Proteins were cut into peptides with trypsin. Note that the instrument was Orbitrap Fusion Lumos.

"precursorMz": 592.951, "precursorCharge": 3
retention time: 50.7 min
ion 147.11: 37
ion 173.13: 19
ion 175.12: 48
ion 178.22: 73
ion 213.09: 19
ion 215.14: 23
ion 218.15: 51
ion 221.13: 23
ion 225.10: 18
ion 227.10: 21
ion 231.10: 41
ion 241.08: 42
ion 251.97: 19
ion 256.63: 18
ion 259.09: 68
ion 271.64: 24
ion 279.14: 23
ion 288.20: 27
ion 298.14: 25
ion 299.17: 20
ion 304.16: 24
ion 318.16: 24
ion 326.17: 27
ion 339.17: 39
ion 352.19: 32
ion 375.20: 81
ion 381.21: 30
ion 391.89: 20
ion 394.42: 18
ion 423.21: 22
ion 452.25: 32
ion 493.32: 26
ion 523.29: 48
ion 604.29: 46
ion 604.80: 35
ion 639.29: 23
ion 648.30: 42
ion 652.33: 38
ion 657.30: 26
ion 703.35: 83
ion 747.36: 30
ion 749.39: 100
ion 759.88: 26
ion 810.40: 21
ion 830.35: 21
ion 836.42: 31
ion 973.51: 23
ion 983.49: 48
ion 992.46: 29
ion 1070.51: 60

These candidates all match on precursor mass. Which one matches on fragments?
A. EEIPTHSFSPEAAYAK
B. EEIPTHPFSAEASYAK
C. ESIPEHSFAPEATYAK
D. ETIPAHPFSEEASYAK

Best fit: A
The matched b and y ions number 15 for A, 8 for B, 4 for C and 4 for D.

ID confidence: high, 99%
Peak annotations:
m/z 749.39: y7
m/z 703.35: y13++
m/z 375.20: y7++
m/z 259.09: b2
m/z 1070.51: y10
m/z 218.15: y2
m/z 983.49: y9
m/z 523.29: y5
m/z 604.29: y11++
m/z 241.08: b2-H2O
m/z 231.10: a2
m/z 652.33: y6
m/z 147.11: y1
m/z 452.25: y4
m/z 836.42: y8
m/z 381.21: y3
m/z 657.30: int PTHSFS
m/z 759.88: y14++
m/z 298.14: int PEA
m/z 318.16: y6-NH3++
m/z 227.10: int PE
m/z 225.10: int HS